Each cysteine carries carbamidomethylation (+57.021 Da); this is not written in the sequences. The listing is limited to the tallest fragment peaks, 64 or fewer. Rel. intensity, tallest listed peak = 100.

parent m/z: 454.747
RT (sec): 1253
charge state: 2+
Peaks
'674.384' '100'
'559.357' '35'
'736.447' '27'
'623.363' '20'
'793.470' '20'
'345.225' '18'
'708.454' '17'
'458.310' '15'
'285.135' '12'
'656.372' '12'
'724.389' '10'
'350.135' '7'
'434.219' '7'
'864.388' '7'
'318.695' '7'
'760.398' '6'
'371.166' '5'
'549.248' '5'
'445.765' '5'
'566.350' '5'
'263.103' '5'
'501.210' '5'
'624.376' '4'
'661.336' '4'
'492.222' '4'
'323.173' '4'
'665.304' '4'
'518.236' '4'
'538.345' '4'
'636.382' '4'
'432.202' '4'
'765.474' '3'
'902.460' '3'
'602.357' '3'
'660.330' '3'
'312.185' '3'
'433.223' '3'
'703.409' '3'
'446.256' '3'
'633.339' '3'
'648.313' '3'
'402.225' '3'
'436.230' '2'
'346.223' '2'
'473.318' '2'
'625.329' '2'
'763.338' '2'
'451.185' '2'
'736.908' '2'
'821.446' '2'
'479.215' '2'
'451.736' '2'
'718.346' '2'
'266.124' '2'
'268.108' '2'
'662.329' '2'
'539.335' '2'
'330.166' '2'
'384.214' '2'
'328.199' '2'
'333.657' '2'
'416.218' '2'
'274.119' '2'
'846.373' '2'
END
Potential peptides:
1. SFDTLVAR | confident
Modifications: none
Backbone bonds with an ion: 5 of 7
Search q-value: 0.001
Precursor neutral mass: 907.479 Da
Order not fixed by the main ion series: V6-R8
Matched peaks:
* 345.225 = y3
* 458.310 = y4
* 559.357 = y5
* 674.384 = y6
* 821.446 = y7
* 350.135 = b3
* 451.185 = b4
* 328.199 = y3-17
* 656.372 = y6-18
* 402.225 = y7-18(2+)
* 263.103 = int. FD
* 330.166 = int. DTL

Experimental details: Source organism: Myxococcus xanthus DK 1622. Experimental condition: strain: DK1622 background; material: cells. Proteins were proteolysed with trypsin. MS/MS on Orbitrap Exploris 480, fragmentation by HCD.